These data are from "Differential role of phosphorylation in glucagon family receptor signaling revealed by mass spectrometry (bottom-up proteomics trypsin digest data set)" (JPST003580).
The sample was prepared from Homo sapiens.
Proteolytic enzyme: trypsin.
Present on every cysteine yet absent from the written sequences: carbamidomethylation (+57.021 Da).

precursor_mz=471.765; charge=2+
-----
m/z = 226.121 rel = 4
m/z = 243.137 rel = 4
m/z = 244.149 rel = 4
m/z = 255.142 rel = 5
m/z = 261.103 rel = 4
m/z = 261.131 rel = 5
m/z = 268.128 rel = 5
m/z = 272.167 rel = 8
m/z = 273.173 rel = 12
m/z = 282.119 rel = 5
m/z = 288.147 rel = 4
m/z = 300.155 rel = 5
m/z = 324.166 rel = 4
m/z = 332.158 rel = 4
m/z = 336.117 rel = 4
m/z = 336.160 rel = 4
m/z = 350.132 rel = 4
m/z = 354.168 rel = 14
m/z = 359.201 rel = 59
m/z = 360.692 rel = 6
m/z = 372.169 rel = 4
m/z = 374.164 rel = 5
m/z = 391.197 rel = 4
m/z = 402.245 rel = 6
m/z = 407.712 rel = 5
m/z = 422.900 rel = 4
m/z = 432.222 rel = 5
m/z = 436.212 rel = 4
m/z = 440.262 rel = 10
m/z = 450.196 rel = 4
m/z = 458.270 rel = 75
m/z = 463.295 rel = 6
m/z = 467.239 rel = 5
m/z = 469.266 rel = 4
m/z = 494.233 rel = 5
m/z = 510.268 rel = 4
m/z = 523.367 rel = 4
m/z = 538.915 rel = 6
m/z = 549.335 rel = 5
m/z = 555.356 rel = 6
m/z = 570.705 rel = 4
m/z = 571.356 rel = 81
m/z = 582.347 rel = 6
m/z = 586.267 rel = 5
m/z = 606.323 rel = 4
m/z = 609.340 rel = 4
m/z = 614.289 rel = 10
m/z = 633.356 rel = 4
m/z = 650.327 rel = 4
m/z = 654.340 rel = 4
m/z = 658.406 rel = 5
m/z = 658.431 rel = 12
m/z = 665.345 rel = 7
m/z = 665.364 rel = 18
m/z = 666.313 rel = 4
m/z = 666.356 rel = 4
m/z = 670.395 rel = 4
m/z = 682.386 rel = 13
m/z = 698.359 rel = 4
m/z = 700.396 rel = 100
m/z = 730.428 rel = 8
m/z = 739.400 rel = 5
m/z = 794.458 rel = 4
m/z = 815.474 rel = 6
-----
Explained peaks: b2 243.137; y2-NH3 255.142; y2 272.167; b3-H2O 354.168; b3 372.169; y5 571.356; y6-H2O 682.386; y6 700.396
Interpretation: ELESLVPR 40% / ELELSVPR 35%
Two adjacent residues could be the other way round.
Neutral mass: 941.515 Da